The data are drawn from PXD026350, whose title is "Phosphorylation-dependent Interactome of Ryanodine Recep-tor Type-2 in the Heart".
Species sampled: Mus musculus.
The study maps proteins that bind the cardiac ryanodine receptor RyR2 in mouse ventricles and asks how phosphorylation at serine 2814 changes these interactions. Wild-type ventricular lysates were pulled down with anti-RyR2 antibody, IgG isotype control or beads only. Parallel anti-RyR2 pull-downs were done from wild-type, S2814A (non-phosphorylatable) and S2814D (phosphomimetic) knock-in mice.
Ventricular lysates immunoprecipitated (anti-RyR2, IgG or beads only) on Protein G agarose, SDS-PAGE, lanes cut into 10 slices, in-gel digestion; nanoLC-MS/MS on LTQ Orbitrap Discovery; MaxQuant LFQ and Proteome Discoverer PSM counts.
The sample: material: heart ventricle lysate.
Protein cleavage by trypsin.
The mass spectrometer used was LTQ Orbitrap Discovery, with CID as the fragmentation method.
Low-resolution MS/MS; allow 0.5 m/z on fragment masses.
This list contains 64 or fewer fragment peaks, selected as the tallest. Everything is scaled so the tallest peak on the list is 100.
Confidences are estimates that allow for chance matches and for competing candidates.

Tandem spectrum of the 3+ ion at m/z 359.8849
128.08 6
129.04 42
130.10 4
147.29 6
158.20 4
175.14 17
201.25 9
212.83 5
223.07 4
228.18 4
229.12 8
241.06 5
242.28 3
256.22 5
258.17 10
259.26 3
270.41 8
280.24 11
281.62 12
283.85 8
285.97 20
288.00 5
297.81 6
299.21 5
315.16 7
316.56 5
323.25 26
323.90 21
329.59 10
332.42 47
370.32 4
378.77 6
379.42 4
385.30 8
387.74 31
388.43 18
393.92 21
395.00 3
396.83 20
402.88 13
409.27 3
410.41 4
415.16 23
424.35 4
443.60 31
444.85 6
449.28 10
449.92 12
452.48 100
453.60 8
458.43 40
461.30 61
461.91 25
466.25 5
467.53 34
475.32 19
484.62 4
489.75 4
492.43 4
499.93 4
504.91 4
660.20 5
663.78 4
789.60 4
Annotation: 147.29 y1 +K, 388.43 y3 +LK, 332.42 y5²⁺ +FK, 396.83 y6²⁺ +E, 461.30 y7²⁺ +E, 285.97 b2 +(+57.02)-VE, 415.16 b3 +E, 281.62 b4²⁺ +F, 466.25 b7²⁺ +KLK, 370.32 y3-H2O, 452.48 y7-H2O²⁺, 129.04 a1 or y1-H2O, 258.17 a2 or y2-NH3
Proposed sequence: (+57.02)-VEEFKLKK - 0.70; other - 0.30
Measured neutral mass: 1076.633 Da